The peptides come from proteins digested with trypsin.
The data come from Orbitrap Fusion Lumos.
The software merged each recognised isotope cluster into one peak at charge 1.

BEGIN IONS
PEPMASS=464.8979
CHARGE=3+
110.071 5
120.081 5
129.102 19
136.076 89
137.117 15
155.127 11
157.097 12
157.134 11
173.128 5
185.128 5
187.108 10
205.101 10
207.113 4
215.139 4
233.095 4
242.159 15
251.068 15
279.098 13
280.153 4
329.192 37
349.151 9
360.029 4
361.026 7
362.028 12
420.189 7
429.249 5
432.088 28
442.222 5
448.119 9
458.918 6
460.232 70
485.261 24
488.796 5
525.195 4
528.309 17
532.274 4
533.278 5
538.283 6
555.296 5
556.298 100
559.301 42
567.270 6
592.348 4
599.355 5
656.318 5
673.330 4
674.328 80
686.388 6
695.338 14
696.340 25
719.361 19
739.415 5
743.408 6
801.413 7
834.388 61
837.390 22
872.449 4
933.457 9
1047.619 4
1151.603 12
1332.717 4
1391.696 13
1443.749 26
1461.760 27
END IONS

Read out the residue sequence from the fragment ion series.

A neutral mass of 1391.672 Da follows from the precursor at m/z 464.8979 with charge 3+.

y ladder, starting at 19.018 for water plus a proton, read from the C-terminus:
y1 155.127: +136.109 = K(+8.01)
y2 242.159: +87.032 = S
y3 329.192: +87.033 = S
y4 460.232: +131.040 = M
y5 559.301: +99.069 = V
y6 674.328: +115.027 = D
y7 837.390: +163.062 = Y
Mass difference, last y ion to MH+: 555.29 = an unassigned stretch

Reading from the N-terminal end, the b series starts at a proton (1.007):
b? 485.261: +484.254 = an unassigned stretch
b? 556.298: +71.037 = A
b? 719.361: +163.063 = Y
b? 834.388: +115.027 = D
b? 933.457: +99.069 = V

Reading, N- to C-terminus: {484.254}AYDVMSSK[Label:13C(6)15N(2)] (unresolved stretches are given as masses).

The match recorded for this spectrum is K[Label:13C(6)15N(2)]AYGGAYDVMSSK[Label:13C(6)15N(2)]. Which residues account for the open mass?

484.254 = K[Label:13C(6)15N(2)]AYGG (calculated 484.253)
The peptide's calculated mass is 1391.673 Da.

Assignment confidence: 0.99
Ion assignments:
556.298  b6
136.076  immonium Y
674.328  y6
460.232  y4
834.388  b8
559.301  y5
329.192  y3
485.261  b5
837.390  y7
719.361  b7
137.117  y1-H2O
242.159  y2
279.098  internal YD
155.127  y1
349.151  internal AYGG
933.457  b9
538.283  b6-H2O
442.222  y4-H2O
656.318  y6-H2O
280.153  y5^2+